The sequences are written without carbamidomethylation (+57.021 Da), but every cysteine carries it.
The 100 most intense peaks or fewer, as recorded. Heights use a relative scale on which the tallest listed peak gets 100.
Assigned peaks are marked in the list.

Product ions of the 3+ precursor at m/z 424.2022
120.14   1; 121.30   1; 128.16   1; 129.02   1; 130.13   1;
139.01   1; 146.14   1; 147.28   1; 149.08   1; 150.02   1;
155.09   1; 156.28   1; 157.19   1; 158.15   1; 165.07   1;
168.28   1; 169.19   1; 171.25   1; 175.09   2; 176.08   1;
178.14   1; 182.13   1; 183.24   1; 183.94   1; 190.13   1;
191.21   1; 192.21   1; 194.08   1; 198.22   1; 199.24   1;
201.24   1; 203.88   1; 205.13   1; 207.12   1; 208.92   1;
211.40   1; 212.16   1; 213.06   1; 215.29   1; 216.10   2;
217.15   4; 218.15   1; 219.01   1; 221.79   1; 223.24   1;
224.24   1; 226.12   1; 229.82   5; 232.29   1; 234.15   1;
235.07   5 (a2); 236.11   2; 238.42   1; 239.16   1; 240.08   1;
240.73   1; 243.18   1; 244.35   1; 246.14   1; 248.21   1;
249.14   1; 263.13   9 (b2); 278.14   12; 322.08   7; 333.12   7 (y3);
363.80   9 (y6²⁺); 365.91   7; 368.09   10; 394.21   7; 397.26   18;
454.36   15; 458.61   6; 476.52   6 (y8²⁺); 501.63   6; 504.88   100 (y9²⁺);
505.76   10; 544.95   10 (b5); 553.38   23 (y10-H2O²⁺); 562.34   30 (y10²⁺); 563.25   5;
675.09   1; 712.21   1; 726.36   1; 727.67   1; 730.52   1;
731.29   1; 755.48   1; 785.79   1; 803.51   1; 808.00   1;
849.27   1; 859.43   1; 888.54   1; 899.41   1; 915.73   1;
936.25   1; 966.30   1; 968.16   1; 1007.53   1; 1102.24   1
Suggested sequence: FDGPQHQQASR, probability 99%
Molecular formula: C53H79N19O18; Monoisotopic mass: 1269.5850 Da; Protein match: Pre-mRNA cleavage complex 2 protein Pcf11 (Pcf11, G3X9Z4); Location: 1093-1103; Residues the ladder does not order: P4-Q5, H6-Q8, A9-R11

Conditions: In terms of species, the sample is from Mus musculus. Experimental condition: material: testis lysate; treatment: immunoprecipitation with anti-ASB9 antibody; extract: ASB9 immunoprecipitate, in-gel digest. The protease used was trypsin. The spectra were recorded on LTQ Orbitrap Velos. Fragment m/z values are accurate only to about 0.5.